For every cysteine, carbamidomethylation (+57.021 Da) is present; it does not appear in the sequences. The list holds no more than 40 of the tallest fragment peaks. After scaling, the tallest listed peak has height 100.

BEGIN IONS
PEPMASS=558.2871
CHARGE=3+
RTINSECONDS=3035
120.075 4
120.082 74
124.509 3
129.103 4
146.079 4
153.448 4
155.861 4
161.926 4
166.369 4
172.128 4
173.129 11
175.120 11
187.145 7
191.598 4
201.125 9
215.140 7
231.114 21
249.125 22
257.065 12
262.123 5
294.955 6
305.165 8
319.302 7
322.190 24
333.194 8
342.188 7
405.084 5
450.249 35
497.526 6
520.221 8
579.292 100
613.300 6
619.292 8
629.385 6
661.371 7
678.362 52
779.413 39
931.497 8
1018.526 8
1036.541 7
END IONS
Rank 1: EFFGGVSGLTVEQFR
Probability correct: 99%
Modified residues: none
Mass error: +8.2 ppm
Intensity explained: 76%
Observed mass: 1671.839 Da
Order taken from the database: E1-V6, S7-L9
Ion assignments: 175.120 -> y1 +R, 322.190 -> y2 +F, 450.249 -> y3 +Q, 579.292 -> y4 +E, 678.362 -> y5 +V, 779.413 -> y6 +T, 1036.541 -> y9 +SGL, 305.165 -> y2-NH3, 931.497 -> y8-H2O, 520.221 -> b5-H2O, 619.292 -> b6-H2O, 249.125 -> a2, 173.129 -> int. TV-CO, 187.145 -> int. LT-CO, 201.125 -> int. TV, 215.140 -> int. LT, 262.123 -> int. FGG, 120.082 -> immonium F

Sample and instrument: Material from Homo sapiens was analysed. Fragmentation was carried out by HCD.